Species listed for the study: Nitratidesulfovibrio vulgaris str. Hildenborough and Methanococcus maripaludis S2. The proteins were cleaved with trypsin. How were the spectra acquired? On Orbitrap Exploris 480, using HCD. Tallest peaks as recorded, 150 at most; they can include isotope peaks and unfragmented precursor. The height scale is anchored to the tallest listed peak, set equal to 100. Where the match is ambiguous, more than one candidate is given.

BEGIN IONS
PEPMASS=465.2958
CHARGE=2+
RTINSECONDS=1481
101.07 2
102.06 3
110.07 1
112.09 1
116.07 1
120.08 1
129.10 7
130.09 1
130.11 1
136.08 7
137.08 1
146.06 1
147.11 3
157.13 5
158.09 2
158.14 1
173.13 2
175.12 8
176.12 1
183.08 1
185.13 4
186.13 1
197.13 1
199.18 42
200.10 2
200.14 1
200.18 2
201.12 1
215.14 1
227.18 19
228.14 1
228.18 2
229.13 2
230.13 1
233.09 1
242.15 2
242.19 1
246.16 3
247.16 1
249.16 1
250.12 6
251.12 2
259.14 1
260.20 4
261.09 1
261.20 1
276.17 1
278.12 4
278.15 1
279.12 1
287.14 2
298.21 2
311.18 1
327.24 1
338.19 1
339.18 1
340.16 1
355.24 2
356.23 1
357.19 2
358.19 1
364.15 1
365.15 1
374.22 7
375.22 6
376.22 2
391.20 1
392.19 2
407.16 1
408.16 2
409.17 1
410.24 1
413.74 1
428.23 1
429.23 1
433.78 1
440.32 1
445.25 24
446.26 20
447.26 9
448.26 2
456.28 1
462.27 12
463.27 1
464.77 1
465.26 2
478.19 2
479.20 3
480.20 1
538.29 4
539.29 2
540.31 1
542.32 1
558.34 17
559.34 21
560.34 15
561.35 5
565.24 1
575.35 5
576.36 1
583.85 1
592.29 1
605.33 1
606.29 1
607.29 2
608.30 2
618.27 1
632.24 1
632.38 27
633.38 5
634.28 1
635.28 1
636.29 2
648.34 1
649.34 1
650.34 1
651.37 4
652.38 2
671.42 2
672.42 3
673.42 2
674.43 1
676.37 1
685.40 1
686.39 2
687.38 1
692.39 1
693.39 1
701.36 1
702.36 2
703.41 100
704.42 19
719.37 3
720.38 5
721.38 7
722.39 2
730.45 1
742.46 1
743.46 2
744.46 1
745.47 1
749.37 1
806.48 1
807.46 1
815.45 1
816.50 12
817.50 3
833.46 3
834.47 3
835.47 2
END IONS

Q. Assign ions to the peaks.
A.
m/z 175.12: y1 +R
m/z 276.17: y2 +T
m/z 462.27: y4 +SV
m/z 575.35: y5 +L
m/z 632.38: y6 +G
m/z 703.41: y7 +A
m/z 816.50: y8 +L
m/z 227.18: b2 +LL
m/z 298.21: b3 +A
m/z 355.24: b4 +G
m/z 158.09: y1-NH3
m/z 259.14: y2-NH3
m/z 685.40: y7-H2O
m/z 686.39: y7-NH3
m/z 199.18: a2
m/z 327.24: a4
m/z 157.13: int(LA-CO)
m/z 173.13: int(LS-CO)
m/z 185.13: int(LA)
m/z 201.12: int(LS)
m/z 242.15: int(LAG)
m/z 112.09: imm. R-NH3
m/z 158.14: int(LA-CO) 13C
m/z 176.12: y1 13C
m/z 186.13: int(LA) 13C
m/z 200.18: a2 13C
m/z 228.18: b2 13C
m/z 463.27: y4 13C
m/z 576.36: y5 13C
m/z 633.38: y6 13C
m/z 704.42: y7 13C
m/z 817.50: y8 13C

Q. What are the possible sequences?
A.
* LLAGLSVTR (prob. 99%)
Further peaks fit a co-eluting peptide: IKNYEAILAQAR, charge 3, m/z 463.94; its peaks: b2 242.19, y2 246.16, b3 356.23, y3 374.22, y4 445.25, y5 558.34, b5 648.34, y6 671.42, y7 742.46